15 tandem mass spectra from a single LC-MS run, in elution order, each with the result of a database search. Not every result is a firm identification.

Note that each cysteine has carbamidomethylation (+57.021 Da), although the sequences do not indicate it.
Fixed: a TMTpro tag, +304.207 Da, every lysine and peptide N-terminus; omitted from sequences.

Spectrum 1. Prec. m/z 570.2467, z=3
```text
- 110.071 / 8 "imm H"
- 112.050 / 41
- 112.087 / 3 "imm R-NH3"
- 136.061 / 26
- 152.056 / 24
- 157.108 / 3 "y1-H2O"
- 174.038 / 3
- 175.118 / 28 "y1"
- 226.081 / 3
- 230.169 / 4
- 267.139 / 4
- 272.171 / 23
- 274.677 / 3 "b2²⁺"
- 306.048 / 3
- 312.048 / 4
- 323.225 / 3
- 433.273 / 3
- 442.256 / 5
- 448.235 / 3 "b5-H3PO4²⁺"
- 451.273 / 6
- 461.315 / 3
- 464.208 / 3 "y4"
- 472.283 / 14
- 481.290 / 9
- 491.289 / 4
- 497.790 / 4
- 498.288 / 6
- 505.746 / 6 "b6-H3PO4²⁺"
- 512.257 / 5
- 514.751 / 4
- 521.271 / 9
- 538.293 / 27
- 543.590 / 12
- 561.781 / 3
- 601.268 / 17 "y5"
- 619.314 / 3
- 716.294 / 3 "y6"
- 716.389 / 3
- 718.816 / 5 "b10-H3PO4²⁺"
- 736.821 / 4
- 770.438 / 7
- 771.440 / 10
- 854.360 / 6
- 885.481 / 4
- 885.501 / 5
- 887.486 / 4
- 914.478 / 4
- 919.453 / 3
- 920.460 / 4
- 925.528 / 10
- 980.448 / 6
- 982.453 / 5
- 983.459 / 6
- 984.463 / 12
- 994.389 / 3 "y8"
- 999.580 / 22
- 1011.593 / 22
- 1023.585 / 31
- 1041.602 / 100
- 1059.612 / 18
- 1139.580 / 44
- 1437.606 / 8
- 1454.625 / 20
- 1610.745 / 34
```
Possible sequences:
* SRS[+79.9663]YDDHSSDR	0.60
* S[+79.9663]RSYDDHSSDR	0.30
Localization is not certain.
Neutral mass: 1707.718 Da

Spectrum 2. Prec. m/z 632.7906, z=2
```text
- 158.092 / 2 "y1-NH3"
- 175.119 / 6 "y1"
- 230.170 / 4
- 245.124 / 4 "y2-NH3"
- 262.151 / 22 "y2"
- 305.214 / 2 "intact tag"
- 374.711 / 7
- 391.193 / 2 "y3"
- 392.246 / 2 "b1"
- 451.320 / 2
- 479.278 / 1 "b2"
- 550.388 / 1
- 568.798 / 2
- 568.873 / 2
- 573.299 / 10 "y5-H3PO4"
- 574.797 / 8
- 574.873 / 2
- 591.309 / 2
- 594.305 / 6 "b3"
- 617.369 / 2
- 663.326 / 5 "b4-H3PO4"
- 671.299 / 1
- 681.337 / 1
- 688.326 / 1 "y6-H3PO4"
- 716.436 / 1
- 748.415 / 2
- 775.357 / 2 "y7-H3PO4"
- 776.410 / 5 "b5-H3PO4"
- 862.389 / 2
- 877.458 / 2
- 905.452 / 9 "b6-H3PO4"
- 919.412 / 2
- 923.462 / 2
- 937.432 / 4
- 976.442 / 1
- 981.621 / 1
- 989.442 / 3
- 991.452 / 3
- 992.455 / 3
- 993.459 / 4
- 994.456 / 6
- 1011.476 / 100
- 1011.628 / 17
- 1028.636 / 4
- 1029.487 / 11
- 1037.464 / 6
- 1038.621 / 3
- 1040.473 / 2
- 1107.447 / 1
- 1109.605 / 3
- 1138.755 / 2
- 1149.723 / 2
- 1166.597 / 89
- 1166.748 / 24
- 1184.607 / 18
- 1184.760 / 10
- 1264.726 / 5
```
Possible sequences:
* SSDS[+79.9663]LESR	0.99
Error: -0.2 ppm
Protein's organism: Mus musculus
Neutral mass: 1263.567 Da

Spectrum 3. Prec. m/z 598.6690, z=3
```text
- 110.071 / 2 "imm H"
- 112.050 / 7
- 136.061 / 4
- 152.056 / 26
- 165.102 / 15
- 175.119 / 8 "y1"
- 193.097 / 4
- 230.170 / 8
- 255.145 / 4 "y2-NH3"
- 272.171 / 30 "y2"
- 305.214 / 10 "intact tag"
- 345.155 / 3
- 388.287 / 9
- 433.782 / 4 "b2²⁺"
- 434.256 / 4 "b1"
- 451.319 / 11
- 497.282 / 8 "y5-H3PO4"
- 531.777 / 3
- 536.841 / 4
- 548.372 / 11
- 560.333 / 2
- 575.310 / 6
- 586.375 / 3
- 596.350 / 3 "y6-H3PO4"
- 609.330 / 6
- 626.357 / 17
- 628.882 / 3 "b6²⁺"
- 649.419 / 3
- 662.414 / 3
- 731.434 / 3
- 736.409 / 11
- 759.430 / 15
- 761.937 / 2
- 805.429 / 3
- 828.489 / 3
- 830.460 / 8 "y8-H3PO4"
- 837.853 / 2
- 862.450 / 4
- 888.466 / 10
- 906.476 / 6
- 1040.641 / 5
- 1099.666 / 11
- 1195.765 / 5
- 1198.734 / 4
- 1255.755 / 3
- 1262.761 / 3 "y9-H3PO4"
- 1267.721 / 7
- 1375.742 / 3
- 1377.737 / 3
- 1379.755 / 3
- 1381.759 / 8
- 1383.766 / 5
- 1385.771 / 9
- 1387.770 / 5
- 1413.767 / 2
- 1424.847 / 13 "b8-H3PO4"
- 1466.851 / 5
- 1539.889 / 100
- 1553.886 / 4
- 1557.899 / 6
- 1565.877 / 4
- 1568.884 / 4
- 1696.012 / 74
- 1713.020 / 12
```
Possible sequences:
* EKPHVGVS[+79.9663]PR	0.99
Error: +0.3 ppm
Protein's organism: Mus musculus
Neutral mass: 1792.985 Da

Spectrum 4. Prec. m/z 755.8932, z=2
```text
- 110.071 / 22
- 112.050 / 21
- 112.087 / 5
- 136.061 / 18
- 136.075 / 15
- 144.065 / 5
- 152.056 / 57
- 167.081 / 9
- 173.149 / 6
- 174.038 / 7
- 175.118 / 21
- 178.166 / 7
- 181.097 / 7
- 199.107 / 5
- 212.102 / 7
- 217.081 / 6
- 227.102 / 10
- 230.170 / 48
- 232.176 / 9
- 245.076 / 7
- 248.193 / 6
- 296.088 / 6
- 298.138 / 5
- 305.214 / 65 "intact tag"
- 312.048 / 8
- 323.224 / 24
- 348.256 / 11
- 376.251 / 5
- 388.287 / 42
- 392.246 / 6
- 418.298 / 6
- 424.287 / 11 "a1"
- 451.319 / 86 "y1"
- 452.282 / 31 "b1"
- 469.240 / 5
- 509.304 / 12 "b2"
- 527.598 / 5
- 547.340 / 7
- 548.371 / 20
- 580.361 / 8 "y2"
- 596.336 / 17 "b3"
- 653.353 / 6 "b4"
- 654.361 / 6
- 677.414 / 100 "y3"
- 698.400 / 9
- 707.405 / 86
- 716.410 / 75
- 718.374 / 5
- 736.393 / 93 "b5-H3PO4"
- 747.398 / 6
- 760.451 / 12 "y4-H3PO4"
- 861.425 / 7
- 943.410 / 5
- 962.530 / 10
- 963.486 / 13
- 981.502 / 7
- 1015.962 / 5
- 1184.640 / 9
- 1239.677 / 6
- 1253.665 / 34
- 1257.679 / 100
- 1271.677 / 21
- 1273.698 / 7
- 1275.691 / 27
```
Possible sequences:
* FGSGT[+79.9663]PEK	0.99
Error: -0.5 ppm
Protein's organism: Mus musculus
Neutral mass: 1509.772 Da

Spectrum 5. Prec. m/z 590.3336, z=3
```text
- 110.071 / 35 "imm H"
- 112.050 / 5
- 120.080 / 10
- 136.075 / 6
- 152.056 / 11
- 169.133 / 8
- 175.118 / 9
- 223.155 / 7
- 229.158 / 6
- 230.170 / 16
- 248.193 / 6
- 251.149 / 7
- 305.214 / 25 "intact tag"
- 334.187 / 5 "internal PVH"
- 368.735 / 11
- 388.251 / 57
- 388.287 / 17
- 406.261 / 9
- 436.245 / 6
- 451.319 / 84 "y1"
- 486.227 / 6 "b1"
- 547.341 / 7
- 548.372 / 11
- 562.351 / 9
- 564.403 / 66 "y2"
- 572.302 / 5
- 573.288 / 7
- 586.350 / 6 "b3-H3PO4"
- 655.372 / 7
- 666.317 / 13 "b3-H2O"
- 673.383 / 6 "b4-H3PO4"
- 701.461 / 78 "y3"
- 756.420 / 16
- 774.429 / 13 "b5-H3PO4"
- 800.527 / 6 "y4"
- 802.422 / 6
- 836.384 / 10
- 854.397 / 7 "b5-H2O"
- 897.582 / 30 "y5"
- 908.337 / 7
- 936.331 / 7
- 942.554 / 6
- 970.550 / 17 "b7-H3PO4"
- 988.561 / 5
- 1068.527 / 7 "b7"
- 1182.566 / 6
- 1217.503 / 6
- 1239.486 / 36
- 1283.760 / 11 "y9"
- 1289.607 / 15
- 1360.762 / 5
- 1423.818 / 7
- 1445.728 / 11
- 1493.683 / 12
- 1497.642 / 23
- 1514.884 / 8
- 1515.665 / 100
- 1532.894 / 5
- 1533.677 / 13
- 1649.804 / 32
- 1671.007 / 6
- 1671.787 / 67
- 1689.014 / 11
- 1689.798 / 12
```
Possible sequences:
* T[+79.9663]PTSTPVHLK	0.99
Error: +0.5 ppm
Protein's organism: Mus musculus
Neutral mass: 1767.979 Da

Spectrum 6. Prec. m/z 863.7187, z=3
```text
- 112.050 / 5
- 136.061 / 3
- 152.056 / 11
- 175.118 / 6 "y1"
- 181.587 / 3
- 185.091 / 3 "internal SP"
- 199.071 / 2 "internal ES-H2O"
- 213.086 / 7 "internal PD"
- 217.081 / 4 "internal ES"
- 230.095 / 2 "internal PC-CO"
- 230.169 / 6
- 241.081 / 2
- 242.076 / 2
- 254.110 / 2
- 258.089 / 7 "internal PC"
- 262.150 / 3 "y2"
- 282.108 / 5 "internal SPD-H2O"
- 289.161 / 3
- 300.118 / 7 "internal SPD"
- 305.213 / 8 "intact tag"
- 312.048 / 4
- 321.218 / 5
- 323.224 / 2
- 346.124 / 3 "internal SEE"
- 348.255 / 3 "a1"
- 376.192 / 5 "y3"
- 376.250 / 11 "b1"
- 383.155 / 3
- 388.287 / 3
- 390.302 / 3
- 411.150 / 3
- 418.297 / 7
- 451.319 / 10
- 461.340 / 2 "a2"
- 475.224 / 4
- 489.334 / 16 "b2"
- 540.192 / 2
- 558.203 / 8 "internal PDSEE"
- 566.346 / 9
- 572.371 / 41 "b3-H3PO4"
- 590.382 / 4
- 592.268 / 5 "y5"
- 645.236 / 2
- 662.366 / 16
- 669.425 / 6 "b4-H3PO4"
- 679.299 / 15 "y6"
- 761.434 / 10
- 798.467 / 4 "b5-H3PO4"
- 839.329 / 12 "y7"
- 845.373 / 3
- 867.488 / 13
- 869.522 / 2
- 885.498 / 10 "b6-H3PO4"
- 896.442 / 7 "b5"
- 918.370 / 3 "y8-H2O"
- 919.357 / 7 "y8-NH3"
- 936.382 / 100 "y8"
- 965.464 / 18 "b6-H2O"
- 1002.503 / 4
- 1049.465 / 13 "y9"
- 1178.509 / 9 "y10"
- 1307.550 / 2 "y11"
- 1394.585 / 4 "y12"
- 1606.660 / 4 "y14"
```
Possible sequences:
* ALT[+79.9663]PESPDSEELPCSSENSR	0.99
Error: +2.7 ppm
Protein's organism: Mus musculus
Neutral mass: 2588.134 Da

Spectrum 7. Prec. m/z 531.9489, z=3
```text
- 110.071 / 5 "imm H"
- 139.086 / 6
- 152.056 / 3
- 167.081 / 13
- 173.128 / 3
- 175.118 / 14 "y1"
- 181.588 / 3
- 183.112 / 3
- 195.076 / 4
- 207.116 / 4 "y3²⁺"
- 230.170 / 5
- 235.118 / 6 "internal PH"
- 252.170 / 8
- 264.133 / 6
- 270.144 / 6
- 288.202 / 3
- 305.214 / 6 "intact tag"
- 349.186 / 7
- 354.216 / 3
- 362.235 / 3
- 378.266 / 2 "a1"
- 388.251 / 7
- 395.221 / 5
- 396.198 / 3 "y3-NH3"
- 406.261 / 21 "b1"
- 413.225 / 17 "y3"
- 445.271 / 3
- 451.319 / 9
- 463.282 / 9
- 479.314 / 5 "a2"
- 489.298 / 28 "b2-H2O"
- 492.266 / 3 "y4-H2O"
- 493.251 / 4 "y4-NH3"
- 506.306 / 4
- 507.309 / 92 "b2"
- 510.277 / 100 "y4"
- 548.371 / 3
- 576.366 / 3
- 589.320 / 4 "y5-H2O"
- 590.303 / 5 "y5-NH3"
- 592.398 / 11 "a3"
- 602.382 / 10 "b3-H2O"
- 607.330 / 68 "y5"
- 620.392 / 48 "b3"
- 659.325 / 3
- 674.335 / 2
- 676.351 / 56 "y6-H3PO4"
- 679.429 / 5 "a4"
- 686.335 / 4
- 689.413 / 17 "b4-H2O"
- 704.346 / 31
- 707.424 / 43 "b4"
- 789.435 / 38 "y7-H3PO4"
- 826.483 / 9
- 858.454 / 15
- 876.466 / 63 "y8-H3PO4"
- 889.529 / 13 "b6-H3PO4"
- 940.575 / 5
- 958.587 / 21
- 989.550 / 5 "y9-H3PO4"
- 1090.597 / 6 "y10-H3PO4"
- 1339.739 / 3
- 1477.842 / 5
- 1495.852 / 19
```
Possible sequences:
* TTLSLS[+79.9663]PPHTR	0.99
Error: +0.0 ppm
Protein's organism: Mus musculus
Neutral mass: 1592.825 Da

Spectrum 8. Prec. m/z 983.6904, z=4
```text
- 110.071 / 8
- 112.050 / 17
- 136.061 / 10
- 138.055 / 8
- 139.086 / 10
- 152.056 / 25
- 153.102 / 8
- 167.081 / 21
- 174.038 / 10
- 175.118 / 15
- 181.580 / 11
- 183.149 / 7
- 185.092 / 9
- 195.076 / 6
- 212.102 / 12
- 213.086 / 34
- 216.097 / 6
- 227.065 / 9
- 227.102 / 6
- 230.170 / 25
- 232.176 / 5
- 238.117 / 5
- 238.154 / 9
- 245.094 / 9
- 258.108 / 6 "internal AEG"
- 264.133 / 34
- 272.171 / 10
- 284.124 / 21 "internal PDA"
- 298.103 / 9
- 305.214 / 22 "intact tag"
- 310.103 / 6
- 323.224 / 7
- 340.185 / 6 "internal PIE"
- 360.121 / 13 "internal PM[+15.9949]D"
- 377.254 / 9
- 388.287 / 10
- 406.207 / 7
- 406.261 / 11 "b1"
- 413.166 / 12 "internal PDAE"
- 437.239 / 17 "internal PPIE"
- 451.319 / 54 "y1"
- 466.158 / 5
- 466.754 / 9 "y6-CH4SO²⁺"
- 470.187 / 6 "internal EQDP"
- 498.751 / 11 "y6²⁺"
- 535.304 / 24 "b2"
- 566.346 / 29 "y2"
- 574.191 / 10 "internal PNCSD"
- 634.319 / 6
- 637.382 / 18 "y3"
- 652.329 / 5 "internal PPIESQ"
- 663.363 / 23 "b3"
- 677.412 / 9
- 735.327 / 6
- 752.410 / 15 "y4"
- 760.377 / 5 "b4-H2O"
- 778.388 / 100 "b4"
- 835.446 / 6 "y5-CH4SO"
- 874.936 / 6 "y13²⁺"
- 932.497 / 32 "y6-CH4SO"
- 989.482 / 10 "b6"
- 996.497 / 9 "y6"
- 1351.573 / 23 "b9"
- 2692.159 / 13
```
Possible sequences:
* TEQDPNCSDPDAEGVS[+79.9663]PPPIESQTPM[+15.9949]DADK	0.85
Error: +0.4 ppm
Protein's organism: Mus musculus
Neutral mass: 3930.732 Da

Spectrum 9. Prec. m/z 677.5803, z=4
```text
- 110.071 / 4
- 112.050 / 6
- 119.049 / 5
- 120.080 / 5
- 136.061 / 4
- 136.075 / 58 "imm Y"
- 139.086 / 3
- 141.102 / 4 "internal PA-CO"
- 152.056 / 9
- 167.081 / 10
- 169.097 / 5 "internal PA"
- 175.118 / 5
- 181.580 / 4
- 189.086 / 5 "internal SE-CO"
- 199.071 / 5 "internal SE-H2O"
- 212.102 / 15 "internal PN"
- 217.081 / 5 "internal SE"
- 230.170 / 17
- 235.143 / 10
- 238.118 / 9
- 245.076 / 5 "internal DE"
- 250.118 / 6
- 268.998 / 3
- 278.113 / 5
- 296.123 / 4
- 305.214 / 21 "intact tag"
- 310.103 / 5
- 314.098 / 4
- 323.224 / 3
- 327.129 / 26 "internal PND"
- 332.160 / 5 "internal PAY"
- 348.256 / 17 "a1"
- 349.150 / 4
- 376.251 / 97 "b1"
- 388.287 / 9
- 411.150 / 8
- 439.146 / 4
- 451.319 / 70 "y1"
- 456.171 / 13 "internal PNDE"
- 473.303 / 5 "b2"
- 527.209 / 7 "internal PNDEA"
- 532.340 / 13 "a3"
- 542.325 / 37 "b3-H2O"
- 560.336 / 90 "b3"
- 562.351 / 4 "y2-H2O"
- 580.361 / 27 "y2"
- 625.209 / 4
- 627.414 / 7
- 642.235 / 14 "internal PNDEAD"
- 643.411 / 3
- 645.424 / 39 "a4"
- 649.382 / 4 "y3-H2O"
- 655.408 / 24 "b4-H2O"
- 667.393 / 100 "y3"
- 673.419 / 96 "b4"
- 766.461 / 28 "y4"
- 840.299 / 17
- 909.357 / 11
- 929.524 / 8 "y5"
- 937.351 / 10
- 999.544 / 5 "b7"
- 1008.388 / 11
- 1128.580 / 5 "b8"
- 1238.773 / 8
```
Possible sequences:
* APSLPNDEADES[+79.9663]PAYVSEK	0.99
Error: -0.1 ppm
Protein's organism: Mus musculus
Neutral mass: 2706.292 Da

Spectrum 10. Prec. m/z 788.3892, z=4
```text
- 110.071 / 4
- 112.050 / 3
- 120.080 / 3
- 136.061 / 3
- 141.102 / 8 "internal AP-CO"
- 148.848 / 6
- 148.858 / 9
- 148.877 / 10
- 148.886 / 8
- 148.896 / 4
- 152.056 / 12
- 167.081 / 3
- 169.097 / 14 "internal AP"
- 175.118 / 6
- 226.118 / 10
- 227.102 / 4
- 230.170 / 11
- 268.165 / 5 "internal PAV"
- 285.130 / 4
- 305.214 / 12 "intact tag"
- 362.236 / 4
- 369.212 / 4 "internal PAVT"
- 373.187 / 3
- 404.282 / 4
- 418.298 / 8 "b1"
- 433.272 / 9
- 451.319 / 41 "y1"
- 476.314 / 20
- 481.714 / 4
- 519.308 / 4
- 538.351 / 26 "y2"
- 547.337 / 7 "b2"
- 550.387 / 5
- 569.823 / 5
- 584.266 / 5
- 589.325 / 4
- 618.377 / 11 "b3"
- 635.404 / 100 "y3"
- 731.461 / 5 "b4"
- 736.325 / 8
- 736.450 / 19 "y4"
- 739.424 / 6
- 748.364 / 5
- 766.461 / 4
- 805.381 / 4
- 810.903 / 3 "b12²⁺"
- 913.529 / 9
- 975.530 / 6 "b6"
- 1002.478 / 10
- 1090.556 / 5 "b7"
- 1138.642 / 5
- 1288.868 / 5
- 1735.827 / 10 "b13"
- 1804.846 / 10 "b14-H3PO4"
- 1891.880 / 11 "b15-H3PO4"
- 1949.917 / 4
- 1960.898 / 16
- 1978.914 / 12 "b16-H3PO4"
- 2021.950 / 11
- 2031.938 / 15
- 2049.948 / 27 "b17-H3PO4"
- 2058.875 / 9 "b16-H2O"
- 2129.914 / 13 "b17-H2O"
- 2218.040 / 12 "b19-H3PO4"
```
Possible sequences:
* LEAIEDDSGRETDS[+79.9663]SSAPAVTPSK	0.65
* LEAIEDDSGRETDSS[+79.9663]SAPAVTPSK	0.20
* LEAIEDDSGRETDSSS[+79.9663]APAVTPSK	0.10
Localization is not certain.
Protein's organism: Mus musculus
Neutral mass: 3149.528 Da

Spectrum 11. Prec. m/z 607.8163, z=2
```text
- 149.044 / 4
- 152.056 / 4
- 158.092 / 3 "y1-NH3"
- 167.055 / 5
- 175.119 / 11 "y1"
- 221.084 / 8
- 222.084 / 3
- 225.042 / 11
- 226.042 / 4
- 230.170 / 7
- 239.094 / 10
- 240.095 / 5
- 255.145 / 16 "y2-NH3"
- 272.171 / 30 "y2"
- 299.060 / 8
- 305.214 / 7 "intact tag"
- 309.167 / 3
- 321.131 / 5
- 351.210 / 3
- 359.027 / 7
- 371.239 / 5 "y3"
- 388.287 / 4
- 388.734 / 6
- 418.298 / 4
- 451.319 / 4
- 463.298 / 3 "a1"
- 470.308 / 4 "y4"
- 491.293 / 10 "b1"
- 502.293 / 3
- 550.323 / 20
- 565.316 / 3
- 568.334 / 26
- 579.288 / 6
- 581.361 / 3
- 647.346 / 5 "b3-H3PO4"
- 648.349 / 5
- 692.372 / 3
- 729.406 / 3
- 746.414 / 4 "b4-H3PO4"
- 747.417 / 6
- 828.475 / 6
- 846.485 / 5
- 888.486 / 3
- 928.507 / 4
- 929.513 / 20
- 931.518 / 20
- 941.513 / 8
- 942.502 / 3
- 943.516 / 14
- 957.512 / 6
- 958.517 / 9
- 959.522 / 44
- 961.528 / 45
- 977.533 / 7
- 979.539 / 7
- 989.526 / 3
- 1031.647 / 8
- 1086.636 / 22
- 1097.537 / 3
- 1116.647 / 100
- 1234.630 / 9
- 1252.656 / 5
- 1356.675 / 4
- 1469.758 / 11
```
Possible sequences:
* WSS[+79.9663]VVPR	0.55
* WS[+79.9663]SVVPR	0.40
Localization is not certain.
Protein's organism: Mus musculus
Neutral mass: 1213.618 Da

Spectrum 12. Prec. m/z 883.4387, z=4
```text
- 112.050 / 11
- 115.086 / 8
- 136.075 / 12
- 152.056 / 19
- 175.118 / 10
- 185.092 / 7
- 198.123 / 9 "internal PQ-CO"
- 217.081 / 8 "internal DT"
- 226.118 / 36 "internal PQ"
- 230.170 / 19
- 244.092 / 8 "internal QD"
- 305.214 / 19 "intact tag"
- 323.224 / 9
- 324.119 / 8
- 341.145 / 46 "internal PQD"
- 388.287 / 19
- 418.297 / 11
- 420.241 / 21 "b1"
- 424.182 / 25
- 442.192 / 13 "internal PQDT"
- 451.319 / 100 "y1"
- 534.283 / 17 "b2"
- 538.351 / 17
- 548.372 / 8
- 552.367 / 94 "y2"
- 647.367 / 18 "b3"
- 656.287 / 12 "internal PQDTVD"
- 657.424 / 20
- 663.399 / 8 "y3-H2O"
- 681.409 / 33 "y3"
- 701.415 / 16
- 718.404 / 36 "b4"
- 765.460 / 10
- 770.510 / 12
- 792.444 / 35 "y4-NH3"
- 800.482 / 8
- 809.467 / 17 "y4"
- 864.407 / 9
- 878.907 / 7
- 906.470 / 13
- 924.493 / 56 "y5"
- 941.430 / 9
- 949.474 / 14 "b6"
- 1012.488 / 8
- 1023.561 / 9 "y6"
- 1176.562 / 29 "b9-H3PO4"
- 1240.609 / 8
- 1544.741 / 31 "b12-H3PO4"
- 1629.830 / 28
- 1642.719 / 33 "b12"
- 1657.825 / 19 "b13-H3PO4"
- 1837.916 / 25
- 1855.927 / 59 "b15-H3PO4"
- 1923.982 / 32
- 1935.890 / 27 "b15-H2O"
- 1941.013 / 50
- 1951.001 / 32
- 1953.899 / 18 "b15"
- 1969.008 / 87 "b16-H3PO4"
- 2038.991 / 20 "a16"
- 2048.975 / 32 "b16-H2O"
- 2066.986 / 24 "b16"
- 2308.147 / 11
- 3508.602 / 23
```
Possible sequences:
* DNLACASAS[+79.9663]PDRIPTLPQDTVDQETK	0.75
* DNLACAS[+79.9663]ASPDRIPTLPQDTVDQETK	0.25
Localization is not certain.
Protein's organism: Mus musculus
Neutral mass: 3529.726 Da

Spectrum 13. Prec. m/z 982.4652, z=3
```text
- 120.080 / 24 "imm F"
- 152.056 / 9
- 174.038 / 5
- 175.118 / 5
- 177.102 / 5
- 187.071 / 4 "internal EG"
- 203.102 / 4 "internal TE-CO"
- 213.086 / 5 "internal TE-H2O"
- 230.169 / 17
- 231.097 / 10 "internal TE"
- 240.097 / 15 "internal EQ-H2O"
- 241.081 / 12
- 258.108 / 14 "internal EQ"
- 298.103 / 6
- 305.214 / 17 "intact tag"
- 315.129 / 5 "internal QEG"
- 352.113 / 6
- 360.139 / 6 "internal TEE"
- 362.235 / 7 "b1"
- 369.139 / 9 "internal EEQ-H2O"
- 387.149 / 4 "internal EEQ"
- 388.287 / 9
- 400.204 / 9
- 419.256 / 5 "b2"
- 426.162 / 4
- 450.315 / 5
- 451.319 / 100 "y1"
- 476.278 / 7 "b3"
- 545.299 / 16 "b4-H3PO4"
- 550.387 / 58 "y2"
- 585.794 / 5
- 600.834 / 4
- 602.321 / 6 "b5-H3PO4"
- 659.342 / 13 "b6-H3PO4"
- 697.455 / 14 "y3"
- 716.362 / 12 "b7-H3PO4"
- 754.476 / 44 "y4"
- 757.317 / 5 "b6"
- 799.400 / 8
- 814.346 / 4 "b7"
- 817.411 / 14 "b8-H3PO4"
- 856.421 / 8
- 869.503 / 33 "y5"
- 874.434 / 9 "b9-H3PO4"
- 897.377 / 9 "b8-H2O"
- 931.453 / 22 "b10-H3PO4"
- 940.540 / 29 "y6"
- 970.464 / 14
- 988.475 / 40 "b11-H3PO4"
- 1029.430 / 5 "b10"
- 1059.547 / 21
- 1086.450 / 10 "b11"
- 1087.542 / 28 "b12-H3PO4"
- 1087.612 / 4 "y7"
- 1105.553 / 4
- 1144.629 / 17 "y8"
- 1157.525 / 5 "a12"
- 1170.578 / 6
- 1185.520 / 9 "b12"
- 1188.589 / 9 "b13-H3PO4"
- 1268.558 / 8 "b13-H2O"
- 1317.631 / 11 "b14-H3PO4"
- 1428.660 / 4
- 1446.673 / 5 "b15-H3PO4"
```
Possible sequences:
* GGGS[+79.9663]GGGTGGGVTEEQEGFADGFVK	0.99
Error: +0.0 ppm
Protein's organism: Mus musculus
Neutral mass: 2944.374 Da

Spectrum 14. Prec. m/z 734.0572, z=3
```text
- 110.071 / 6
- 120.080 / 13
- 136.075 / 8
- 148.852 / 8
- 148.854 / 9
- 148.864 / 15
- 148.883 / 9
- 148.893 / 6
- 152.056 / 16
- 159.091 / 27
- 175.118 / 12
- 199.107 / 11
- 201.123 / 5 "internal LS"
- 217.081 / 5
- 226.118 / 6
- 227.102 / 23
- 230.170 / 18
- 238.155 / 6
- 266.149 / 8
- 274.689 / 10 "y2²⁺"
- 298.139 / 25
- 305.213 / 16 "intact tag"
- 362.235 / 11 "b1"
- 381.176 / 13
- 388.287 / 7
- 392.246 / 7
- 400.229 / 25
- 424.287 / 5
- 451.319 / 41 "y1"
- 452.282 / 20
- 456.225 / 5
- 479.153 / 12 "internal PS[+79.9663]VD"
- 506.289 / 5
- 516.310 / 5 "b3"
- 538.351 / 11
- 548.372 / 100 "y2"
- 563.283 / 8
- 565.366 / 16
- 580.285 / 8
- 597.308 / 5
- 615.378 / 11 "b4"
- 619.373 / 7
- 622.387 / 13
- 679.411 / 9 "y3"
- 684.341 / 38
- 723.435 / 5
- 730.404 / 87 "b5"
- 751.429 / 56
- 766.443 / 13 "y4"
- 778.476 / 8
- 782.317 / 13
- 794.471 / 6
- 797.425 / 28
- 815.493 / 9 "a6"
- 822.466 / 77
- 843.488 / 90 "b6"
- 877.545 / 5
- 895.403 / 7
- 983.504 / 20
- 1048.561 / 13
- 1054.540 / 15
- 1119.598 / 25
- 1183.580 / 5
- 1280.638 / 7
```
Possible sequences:
* GPGVDLPS[+79.9663]VDLSMPK	0.98
Error: -0.4 ppm
Protein's organism: Mus musculus
Neutral mass: 2199.150 Da

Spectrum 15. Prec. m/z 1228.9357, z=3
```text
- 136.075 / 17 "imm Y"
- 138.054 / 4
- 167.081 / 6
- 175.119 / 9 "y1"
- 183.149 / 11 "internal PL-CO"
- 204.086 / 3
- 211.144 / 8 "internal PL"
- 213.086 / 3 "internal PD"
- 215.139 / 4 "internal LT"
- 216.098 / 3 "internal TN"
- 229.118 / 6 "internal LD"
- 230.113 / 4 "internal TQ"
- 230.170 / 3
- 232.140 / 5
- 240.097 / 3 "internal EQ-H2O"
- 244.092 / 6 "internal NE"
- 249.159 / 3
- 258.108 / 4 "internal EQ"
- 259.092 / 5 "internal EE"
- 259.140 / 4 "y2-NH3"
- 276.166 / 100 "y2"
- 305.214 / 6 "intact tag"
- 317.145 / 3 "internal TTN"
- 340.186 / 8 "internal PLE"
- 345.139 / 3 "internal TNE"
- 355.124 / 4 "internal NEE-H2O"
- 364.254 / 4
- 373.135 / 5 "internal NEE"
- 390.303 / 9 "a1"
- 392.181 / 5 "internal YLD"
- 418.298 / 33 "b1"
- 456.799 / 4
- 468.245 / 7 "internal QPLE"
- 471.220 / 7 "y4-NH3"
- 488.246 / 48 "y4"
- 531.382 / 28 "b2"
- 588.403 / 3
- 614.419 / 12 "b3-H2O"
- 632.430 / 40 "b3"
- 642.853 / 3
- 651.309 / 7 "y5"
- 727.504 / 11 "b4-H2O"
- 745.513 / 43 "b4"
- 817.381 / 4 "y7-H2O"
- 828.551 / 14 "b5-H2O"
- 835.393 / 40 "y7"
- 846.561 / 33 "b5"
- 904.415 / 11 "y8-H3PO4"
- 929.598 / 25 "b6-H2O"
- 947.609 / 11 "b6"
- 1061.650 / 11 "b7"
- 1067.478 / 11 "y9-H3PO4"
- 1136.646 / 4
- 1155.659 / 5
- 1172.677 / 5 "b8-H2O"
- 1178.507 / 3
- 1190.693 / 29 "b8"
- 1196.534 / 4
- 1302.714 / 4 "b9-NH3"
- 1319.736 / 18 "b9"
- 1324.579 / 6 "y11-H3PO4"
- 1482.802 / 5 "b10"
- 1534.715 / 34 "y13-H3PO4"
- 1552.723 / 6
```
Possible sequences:
* ILTLTTNEEYLDLTQPLEQYS[+79.9663]PSYPDTR	0.99
Error: +0.9 ppm
Protein's organism: Mus musculus
Neutral mass: 3683.785 Da

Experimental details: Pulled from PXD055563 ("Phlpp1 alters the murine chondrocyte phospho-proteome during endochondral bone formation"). This one is from Mus musculus. Recorded for this sample: material: chondrocytes; extract: phosphopeptide enriched (Fe-NTA); fraction: 01. The digest was prepared with trypsin. Source instrument: Orbitrap Fusion Lumos.